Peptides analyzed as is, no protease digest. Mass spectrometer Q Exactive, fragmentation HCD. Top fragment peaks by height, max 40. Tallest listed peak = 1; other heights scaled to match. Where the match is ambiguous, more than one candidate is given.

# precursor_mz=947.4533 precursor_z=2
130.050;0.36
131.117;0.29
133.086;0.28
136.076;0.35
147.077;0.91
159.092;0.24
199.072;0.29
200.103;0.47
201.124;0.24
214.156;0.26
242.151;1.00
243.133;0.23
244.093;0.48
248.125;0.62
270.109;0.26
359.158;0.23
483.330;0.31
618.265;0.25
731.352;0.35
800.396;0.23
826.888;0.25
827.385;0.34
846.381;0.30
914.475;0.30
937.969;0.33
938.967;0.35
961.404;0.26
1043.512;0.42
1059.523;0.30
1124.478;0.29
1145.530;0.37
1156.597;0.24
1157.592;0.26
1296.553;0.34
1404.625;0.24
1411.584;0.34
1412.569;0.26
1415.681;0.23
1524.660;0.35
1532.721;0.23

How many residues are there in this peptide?
It has 17 residues.

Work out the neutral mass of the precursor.
1892.892 Da, the result of (m/z minus 1.00728) times 2.

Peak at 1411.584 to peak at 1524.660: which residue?
The difference is 113.076, which corresponds to leucine or isoleucine (L/I), residue mass 113.084.

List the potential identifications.
LQKLDTAYDDLGNSGHF
Confidence in the match: 0.99
Alternative assignments: none found

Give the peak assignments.
136.076  immonium Y
214.156  a2+
242.151  b2+
483.330  b4+
618.265  y6+
731.352  y7+
826.888  y15++
827.385  y15++ 13C
846.381  y8+
961.404  y9+
1124.478  y10+
1296.553  y12+
1411.584  y13+
1524.660  y14+

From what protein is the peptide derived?
Dipeptidyl peptidase 1 (CTSC, P53634), residues 68 to 84.

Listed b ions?
b2 and b4.